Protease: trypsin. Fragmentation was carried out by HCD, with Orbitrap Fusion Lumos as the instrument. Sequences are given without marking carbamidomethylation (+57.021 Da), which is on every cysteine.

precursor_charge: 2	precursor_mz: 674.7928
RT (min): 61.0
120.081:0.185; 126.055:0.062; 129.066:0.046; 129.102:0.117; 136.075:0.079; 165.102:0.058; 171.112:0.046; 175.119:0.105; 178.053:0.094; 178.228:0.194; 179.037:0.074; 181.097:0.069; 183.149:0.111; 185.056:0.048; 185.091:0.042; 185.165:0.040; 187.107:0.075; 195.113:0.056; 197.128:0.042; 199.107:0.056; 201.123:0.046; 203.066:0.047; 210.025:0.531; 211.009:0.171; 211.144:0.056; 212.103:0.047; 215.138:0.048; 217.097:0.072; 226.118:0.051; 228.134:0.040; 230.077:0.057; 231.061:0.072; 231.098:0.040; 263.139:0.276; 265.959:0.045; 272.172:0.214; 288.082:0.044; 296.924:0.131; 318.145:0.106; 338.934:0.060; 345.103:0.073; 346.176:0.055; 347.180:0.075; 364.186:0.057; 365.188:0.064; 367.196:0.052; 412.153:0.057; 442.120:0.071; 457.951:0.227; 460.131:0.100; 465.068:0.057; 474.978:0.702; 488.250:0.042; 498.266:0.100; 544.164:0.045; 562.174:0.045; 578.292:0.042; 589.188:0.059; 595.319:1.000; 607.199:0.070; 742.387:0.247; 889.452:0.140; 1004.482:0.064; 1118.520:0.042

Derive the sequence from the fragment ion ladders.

A precursor at m/z 674.7928 with charge 2+ means a neutral mass of 1347.571 Da.

y ladder, starting at 19.018 for water plus a proton, read from the C-terminus:
y1 175.119: +156.101 = R
y2 272.172: +97.053 = P
y4 498.266: +226.094 = a gap (could be E + P, in either order)
y5 595.319: +97.053 = P
y6 742.387: +147.068 = F
y7 889.452: +147.065 = F
y8 1004.482: +115.030 = D
y ion 1118.520: +114.038 = perhaps N, or G + G
Last y ion to MH+: 230.06 = perhaps D + D

b ladder (N-terminus first), start = proton (1.007):
b2 231.061: +230.054 = perhaps D + D
b3 288.082: +57.021 = G
b4 345.103: +57.021 = G
b5 460.131: +115.028 = D
b6 607.199: +147.068 = F

Sequence with mass gaps: <gap 230.054>GGDFFP<gap 226.094>PR.

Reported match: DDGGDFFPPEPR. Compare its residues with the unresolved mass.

Gap 230.054 -> DD (230.054)
Gap 226.094 -> PE (226.095)
Peptide mass: 1347.573 Da (calculated).

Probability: 0.99
Annotation: 175.119: y1; 272.172: y2; 498.266: y4; 595.319: y5; 742.387: y6; 889.452: y7; 1004.482: y8; 1118.520: y10; 231.061: b2; 288.082: b3; 345.103: b4; 460.131: b5; 607.199: b6; 578.292: y5-NH3; 442.120: b5-H2O; 589.188: b6-H2O; 203.066: a2; 230.077: internal DGG; 120.081: imm F